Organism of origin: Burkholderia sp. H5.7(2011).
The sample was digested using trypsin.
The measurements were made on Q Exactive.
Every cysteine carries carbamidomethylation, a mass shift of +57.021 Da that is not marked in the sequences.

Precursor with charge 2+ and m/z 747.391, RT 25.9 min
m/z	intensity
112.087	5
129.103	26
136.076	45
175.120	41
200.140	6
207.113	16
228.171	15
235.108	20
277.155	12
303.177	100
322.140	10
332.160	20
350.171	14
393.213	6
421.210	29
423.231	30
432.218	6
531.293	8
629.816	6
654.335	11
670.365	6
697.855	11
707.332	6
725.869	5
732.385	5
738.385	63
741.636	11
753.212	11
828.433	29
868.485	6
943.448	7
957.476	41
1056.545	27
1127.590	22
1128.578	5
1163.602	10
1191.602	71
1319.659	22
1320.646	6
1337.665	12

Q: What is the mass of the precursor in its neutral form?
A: Computed: 1492.767 Da. Method: (m/z − 1.00728) × 2.

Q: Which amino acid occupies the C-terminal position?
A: The residue is arginine (R).

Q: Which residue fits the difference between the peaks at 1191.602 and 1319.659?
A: Gap of 128.057 observed, consistent with residue mass 128.059 for glutamine (Q).

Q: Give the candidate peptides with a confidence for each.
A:
* VSYAVESARVEQR - 99%

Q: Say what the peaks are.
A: 112.087: Imm-R-NH3, 136.076: Imm-Y, 175.120: y1, 207.113: int(YA-CO), 235.108: int(YA), 303.177: y2, 322.140: int(SYA), 332.160: b3-H2O, 350.171: b3, 393.213: a4, 421.210: b4, 423.231: y7++, 432.218: y3, 531.293: y4, 654.335: y11++, 670.365: y5-NH3, 697.855: y12++, 738.385: precursor-H2O++, 828.433: y7-NH3, 957.476: y8-NH3, 1056.545: y9-NH3, 1127.590: y10-NH3, 1163.602: a11, 1191.602: b11, 1319.659: b12

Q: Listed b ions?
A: b3, b4, b11 and b12.

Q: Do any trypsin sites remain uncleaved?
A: 1: after R9.